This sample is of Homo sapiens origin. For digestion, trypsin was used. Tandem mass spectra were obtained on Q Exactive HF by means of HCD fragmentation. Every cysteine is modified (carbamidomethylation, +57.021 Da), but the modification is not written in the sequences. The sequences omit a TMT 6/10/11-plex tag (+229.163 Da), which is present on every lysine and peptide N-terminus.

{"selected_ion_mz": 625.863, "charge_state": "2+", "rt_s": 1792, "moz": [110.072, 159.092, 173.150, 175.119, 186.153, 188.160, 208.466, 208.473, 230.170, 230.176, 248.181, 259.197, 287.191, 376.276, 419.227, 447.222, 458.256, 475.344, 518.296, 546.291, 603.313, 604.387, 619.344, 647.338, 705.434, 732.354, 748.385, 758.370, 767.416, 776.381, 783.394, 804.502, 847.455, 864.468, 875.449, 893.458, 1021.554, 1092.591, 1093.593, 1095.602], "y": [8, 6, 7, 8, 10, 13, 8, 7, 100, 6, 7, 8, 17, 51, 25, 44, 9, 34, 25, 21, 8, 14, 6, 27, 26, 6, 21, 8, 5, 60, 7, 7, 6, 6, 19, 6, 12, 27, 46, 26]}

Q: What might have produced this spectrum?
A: GCVTEVK
ID confidence: secure

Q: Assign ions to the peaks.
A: intact tag at 230.170, a1 at 259.197, b1 at 287.191, y1 at 376.276, a2 at 419.227, b2 at 447.222, y2 at 475.344, a3 at 518.296, b3 at 546.291, y3 at 604.387, a4 at 619.344, b4 at 647.338, y4 at 705.434, a5 at 748.385, b5-H2O at 758.370, b5 at 776.381, y5 at 804.502, a6 at 847.455, b6 at 875.449

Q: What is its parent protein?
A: Cathepsin S (CTSS, P25774), residues 125 to 131.

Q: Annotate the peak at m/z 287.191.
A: It is b1 at m/z 287.191: the first residue (G), charge 1+.

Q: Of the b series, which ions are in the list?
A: b1, b2, b3, b4, b5 and b6.

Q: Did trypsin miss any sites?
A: No, none.